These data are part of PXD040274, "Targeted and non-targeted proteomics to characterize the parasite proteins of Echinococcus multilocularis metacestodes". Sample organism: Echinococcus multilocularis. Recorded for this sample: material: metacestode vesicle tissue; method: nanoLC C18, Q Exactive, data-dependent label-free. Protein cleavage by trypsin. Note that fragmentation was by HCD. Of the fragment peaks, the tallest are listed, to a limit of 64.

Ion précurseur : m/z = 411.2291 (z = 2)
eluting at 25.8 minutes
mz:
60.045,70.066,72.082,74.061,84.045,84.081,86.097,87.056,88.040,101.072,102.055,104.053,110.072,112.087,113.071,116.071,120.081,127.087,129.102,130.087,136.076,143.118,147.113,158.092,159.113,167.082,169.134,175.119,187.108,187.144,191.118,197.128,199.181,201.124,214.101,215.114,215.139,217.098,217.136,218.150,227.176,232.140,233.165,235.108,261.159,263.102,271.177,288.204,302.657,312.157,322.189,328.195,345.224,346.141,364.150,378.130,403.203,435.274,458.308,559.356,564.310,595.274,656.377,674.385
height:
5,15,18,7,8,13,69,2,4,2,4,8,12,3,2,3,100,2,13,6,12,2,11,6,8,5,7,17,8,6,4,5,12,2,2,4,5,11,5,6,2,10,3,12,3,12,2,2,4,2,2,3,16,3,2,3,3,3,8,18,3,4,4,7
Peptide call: FDTLIGR
Chance of being right: 0.99
Not ruled out: nothing close
PTMs: none
Share of listed intensity explained: 59%
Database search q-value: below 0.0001
Source protein: Spectrin alpha actinin (EmuJ_000151600, A0A087VZH0)
Protein positions: 2021-2027
Stretches of unproven order: none
Fragment annotation: 74.061: T immonium | 86.097: L/I immonium | 88.040: D immonium | 112.087: R-NH3 immonium | 120.081: F immonium | 158.092: y1-NH3 | 175.119: y1 | 187.144: int(TL-CO) | 197.128: int(TL-H2O) | 199.181: int(LI-CO) | 215.114: y2-NH3 | 215.139: int(TL) | 227.176: int(LI) | 232.140: y2 | 235.108: a2 | 263.102: b2 | 271.177: y5-H2O++ | 328.195: y3-NH3 | 345.224: y3 | 346.141: b3-H2O | 364.150: b3 | 458.308: y4 | 559.356: y5 | 656.377: y6-H2O | 674.385: y6